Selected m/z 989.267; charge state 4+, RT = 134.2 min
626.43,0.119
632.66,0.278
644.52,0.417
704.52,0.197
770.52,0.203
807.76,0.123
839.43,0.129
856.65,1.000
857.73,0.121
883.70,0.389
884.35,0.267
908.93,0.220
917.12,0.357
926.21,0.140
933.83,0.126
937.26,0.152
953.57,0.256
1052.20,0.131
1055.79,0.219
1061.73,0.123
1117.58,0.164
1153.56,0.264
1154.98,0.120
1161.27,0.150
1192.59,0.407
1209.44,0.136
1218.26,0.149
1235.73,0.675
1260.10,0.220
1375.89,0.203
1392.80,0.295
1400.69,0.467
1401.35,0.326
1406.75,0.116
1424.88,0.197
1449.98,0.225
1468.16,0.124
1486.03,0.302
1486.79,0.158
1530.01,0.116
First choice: IHEEEVRELQEQLAQQQVHVEMDVAKPDLTAALR via the M+1 peak (doubtful, 30%); alternatively none of these (leaning, 70%)
Labelled peaks:
626.43,0.119 (unassigned)
632.66,0.278 (b10^2)
644.52,0.417 (y6)
704.52,0.197 (unassigned)
770.52,0.203 (unassigned)
807.76,0.123 (unassigned)
839.43,0.129 (unassigned)
856.65,1.000 (y8)
857.73,0.121 (y8 isotope)
883.70,0.389 (y16^2)
884.35,0.267 (unassigned)
908.93,0.220 (unassigned)
917.12,0.357 (b15^2)
926.21,0.140 (unassigned)
933.83,0.126 (unassigned)
937.26,0.152 (unassigned)
953.57,0.256 (unassigned)
1052.20,0.131 (y19-18^2)
1055.79,0.219 (y10)
1061.73,0.123 (unassigned)
1117.58,0.164 (b9-18)
1153.56,0.264 (unassigned)
1154.98,0.120 (y11)
1161.27,0.150 (unassigned)
1192.59,0.407 (unassigned)
1209.44,0.136 (unassigned)
1218.26,0.149 (unassigned)
1235.73,0.675 (unassigned)
1260.10,0.220 (unassigned)
1375.89,0.203 (unassigned)
1392.80,0.295 (b11)
1400.69,0.467 (unassigned)
1401.35,0.326 (unassigned)
1406.75,0.116 (unassigned)
1424.88,0.197 (unassigned)
1449.98,0.225 (b24^2)
1468.16,0.124 (unassigned)
1486.03,0.302 (unassigned)
1486.79,0.158 (unassigned)
1530.01,0.116 (y14)

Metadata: The sample analysed here came from Bos taurus. SDS lysis, sonication, trypsin digestion on S-Trap filters; nanoUPLC C18 column, 201 min gradient, LTQ Orbitrap XL, DDA with CID top 10; label-free quantification. The sample: material: brain cortex; health: healthy; treatment: aged (16-24 years). Proteins were subjected to digestion with trypsin. Dissociation method: CID. Expect fragment mass errors of up to 0.5 m/z.